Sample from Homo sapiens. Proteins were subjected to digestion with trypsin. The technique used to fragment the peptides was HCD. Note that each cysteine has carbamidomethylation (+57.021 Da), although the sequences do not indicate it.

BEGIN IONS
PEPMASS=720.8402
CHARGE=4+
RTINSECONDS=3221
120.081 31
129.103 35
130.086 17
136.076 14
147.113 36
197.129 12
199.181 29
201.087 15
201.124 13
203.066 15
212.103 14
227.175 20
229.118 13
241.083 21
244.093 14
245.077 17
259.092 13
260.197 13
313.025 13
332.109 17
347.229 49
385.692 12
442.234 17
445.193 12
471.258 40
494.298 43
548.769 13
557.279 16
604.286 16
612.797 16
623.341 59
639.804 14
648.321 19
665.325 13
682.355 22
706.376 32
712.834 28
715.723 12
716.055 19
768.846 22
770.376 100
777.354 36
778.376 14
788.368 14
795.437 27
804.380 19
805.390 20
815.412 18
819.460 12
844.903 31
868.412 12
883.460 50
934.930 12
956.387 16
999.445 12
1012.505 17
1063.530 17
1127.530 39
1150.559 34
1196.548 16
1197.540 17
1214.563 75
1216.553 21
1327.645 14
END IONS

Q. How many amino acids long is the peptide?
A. Residues: 25.

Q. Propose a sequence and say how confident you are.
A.
#1 LDKNPNLGEDQAEEISDELM[+15.9949]EFSLK 99%

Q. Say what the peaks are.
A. y1 = 147.113, y2 = 260.197, y3 = 347.229, y4 = 494.298, y5 = 623.341, y6 = 770.376, y6++ = 385.692, y7 = 883.460, y7++ = 442.234, y8 = 1012.505, y9 = 1127.530, y10 = 1214.563, y11 = 1327.645, b2 = 229.118, b4 = 471.258, b6 = 682.355, b7 = 795.437, b10++ = 548.769, b11++ = 612.797, b12++ = 648.321, b13++ = 712.834, b14++ = 777.354, b17++ = 934.930, b18++ = 999.445, y1-H2O = 129.103, y1-NH3 = 130.086, y6-CH4SO = 706.376, y7-CH4SO = 819.460, y9-CH4SO = 1063.530, y10-CH4SO = 1150.559, y10-H2O = 1196.548, y10-NH3 = 1197.540, b6-NH3 = 665.325, b11-NH3++ = 604.286, b12-NH3++ = 639.804, b14-NH3++ = 768.846, b16-H2O++ = 868.412, a2 = 201.124, internal AE = 201.087, internal SD = 203.066, internal NP = 212.103, internal EE-H2O = 241.083, internal DQ = 244.093, internal ED = 245.077, internal EE = 259.092, internal SDE = 332.109, internal EISD = 445.193, imm(F) = 120.081